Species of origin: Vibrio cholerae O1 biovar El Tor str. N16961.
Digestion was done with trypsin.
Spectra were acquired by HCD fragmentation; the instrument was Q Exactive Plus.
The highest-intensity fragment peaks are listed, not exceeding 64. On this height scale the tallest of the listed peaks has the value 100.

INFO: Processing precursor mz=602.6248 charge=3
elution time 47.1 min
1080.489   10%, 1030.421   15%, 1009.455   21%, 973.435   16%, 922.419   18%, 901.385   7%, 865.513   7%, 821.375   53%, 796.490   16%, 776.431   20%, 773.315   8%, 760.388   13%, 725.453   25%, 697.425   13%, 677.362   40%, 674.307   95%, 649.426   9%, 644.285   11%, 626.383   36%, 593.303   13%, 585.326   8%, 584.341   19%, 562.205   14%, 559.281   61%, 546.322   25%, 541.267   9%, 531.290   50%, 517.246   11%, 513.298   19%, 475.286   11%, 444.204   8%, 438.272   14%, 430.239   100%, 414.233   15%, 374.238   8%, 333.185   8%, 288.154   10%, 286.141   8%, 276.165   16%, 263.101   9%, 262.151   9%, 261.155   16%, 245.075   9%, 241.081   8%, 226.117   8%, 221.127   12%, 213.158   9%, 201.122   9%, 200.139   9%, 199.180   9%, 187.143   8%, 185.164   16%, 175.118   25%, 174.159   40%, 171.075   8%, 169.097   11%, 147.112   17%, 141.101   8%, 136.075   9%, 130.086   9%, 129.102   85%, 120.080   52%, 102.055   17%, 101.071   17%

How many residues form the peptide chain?
Length: 16 residues.

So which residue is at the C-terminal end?
That is lysine (K).

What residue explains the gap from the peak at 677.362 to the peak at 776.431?
They sit 99.069 apart, and that matches valine (V) (residue mass 99.068).

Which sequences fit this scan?
AKDEAEEQEVMATLNK [near certain]

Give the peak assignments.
{"y1": 147.112, "y2": 261.155, "y3": 374.238, "y4": 475.286, "y5": 546.322, "y6": 677.362, "y7": 776.431, "b2": 200.139, "b4": 444.204, "b6": 644.285, "b8": 901.385, "b9": 1030.421, "y1-H2O": 129.102, "y1-NH3": 130.086, "b15-H2O(2+)": 821.375, "imm(Q)": 101.071, "imm(E)": 102.055}

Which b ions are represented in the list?
b2, b4, b6, b8 and b9.

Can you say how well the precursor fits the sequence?
Expected m/z 602.6244; deviation +0.7 ppm.

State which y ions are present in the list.
y1, y2, y3, y4, y5, y6 and y7.

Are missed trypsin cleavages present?
1 left uncut: after K2.